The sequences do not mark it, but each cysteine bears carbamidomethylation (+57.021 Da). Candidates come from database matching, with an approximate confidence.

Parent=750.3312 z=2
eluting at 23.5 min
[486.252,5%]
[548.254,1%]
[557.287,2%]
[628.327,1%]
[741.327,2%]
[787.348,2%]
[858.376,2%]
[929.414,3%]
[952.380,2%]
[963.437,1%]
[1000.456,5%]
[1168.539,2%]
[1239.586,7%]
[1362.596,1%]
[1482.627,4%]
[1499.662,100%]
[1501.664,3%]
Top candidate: HGQVDNWDLMER (strong, 90%)
PTMs: none; Formula: C63H94N20O21S; Mass error: -9.6 ppm; Bonds covered: 3 of 11; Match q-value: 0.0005; Protein match: Actin-related protein 3 (PDIGIT_LOCUS901, A0A9W4U498); Residues: 105-116; Protein's organism: Periconia digitata; Stretches of unproven order: G2-D5, N6-D8, L9-R12
Assignments:
741.327  p-H2O(2+)
952.380  b8
963.437  y7
1362.596  y11
1499.662  p

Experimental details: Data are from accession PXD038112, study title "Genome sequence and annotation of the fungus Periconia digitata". Sample organism: Periconia digitata. Experimental condition: strain: Y3 (CNCM I-4278); material: mycelium. Digestion was done with trypsin. The instrument used was timsTOF Pro.